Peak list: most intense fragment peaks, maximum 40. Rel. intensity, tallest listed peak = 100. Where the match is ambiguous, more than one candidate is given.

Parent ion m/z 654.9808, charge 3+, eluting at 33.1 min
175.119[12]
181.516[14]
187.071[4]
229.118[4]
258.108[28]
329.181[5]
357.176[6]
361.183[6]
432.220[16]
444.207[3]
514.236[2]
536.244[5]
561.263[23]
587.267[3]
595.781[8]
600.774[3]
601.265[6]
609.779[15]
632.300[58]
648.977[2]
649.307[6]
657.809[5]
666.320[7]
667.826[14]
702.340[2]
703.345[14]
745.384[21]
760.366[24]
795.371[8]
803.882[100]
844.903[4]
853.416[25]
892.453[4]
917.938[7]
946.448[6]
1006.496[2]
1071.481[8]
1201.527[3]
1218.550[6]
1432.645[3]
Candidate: AGEVSNAGRDNFLAEAADR [99%]
Molecular formula: C80H127N27O31
Calculated monoisotopic mass: 1961.9191 Da
Error: +0.7 ppm
Share of listed intensity explained: 93%
Protein: TOG domain-containing protein (CHLRE_06g278219v5, A0A2K3DP87)
Residues: 989-1007
Species: Chlamydomonas reinhardtii
Precursor neutral mass: 1961.921 Da
Residues whose order the peaks leave open: G8-D10, A17-D18
Fragment assignments:
175.119[12] (y1)
181.516[14] (unassigned)
187.071[4] (internal GE)
229.118[4] (internal EV)
258.108[28] (b3)
329.181[5] (a4)
357.176[6] (b4)
361.183[6] (y3)
432.220[16] (y4)
444.207[3] (b5)
514.236[2] (unassigned)
536.244[5] (b11²⁺)
561.263[23] (y5)
587.267[3] (unassigned)
595.781[8] (unassigned)
600.774[3] (b12-H2O²⁺)
601.265[6] (b12-NH3²⁺)
609.779[15] (b12²⁺)
632.300[58] (y6)
648.977[2] (precursor-H2O³⁺)
649.307[6] (precursor-NH3³⁺)
657.809[5] (b13-NH3²⁺)
666.320[7] (b13²⁺)
667.826[14] (y12²⁺)
702.340[2] (unassigned)
703.345[14] (y13²⁺)
745.384[21] (y7)
760.366[24] (y14²⁺)
795.371[8] (y15-NH3²⁺)
803.882[100] (y15²⁺)
844.903[4] (y16-NH3²⁺)
853.416[25] (y16²⁺)
892.453[4] (y8)
917.938[7] (y17²⁺)
946.448[6] (y18²⁺)
1006.496[2] (y9)
1071.481[8] (b11)
1201.527[3] (b12-NH3)
1218.550[6] (b12)
1432.645[3] (unassigned)

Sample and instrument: This one is from Chlamydomonas reinhardtii. Conditions of this sample: strain: CC-4422 (dhc1b-3, mt+); genotype: dhc1b-3 temperature-sensitive dynein-2 heavy chain mutant; material: cilia; treatment: 34 °C for 10 hours, in situ DSSO cross-linking; medium: Tris-acetate-phosphate (TAP); extract: DSSO cross-linked peptides, size exclusion chromatography fraction; fraction: SEC C4. The protease here was trypsin. Spectra from Orbitrap Eclipse.